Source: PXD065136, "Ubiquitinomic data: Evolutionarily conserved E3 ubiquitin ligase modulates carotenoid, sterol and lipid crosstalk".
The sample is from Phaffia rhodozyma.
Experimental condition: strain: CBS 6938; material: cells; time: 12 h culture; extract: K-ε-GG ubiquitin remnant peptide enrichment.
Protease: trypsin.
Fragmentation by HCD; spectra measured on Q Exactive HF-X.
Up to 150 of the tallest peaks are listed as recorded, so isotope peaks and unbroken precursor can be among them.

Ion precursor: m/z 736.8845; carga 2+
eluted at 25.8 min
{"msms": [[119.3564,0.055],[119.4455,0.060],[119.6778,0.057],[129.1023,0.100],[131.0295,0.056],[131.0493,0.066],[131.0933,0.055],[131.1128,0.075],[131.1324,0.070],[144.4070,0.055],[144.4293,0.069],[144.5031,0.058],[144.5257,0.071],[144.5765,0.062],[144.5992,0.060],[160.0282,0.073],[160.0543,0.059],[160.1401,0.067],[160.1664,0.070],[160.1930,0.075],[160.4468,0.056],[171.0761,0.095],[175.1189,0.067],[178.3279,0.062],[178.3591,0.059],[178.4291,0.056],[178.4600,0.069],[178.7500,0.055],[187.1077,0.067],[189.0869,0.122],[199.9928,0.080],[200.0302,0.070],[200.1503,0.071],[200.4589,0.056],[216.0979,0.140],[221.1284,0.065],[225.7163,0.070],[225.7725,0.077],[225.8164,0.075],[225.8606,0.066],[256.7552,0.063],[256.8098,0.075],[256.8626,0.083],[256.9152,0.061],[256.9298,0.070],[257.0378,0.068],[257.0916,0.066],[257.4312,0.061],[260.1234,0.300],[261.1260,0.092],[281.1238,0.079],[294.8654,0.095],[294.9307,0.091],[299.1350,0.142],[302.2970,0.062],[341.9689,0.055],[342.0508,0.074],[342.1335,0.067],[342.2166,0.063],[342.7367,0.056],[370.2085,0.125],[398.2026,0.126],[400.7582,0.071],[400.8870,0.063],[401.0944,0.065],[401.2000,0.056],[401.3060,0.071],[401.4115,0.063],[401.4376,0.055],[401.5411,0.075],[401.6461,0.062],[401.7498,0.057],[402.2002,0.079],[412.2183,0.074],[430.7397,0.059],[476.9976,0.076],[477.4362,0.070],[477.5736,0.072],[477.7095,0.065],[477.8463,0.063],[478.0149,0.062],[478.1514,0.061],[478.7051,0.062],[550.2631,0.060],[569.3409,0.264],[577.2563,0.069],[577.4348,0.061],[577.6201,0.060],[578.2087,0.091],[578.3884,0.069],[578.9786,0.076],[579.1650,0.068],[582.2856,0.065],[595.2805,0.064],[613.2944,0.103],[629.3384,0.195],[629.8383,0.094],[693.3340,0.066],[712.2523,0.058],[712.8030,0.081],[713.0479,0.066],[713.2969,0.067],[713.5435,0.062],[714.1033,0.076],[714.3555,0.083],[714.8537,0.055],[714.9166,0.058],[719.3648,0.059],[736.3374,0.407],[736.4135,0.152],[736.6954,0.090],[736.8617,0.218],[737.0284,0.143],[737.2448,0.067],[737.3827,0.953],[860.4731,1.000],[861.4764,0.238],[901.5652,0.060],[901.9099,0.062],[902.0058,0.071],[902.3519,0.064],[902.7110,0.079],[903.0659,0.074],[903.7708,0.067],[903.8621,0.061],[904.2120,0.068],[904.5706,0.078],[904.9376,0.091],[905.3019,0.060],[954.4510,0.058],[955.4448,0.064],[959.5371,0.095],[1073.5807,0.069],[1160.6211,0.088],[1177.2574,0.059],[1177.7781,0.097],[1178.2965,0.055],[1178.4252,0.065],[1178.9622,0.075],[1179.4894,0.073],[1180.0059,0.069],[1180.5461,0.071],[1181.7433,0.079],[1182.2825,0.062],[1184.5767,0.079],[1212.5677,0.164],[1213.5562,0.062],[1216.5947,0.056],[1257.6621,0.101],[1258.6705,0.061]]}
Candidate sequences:
1) TNPSNVPGHPISPR (confidence 99%)
Modified residues: none; Molecular formula: C63H101N21O20; Theoretical neutral mass: 1471.7532 Da
Annotated peaks: 175.1189 y1, 216.0979 b2, 281.1238 int. NPS-H2O, 299.1350 int. NPS, 398.2026 int. PSNV, 430.7397 y8(2+), 569.3409 y5, 595.2805 b6-H2O, 613.2944 b6, 629.3384 y12(2+), 629.8383 y12(2+)+i, 860.4731 y8, 861.4764 y8+i, 959.5371 y9, 1073.5807 y10, 1160.6211 y11, 1184.5767 b12-NH3, 1257.6621 y12, 1258.6705 y12+i